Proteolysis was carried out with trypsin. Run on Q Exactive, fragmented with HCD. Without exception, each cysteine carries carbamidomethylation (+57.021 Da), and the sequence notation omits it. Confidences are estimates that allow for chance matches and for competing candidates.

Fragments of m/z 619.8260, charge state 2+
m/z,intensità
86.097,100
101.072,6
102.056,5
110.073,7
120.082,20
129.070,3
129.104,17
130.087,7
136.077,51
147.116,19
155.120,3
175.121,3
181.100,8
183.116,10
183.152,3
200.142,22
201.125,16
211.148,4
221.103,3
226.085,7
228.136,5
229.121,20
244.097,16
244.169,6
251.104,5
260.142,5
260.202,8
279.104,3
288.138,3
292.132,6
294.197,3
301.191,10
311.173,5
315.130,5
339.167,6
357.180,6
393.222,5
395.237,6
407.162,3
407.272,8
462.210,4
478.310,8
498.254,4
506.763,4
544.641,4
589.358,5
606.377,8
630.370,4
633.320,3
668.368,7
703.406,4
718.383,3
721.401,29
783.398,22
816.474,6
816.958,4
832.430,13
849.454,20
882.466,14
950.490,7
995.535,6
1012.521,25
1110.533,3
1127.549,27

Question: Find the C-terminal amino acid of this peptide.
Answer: It is lysine (K).

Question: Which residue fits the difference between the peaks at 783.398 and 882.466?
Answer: They sit 99.068 apart, and that matches valine (V) (residue mass 99.068).

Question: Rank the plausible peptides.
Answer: ENLVDSSVTFK
Confidence: 99%

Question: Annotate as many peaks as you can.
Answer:
imm(L/I): 86.097
y7: 783.398
imm(F): 120.082
y1: 147.116
y1-H2O: 129.104
b2: 244.097
y8: 882.466
y1-NH3: 130.087
y6: 668.368
b2-H2O: 226.085
b3-H2O: 339.167
y3: 395.237
b3: 357.180
y9: 995.535
a1: 102.056

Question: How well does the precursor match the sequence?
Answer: The computed m/z is 619.8168; the error is therefore +14.9 ppm.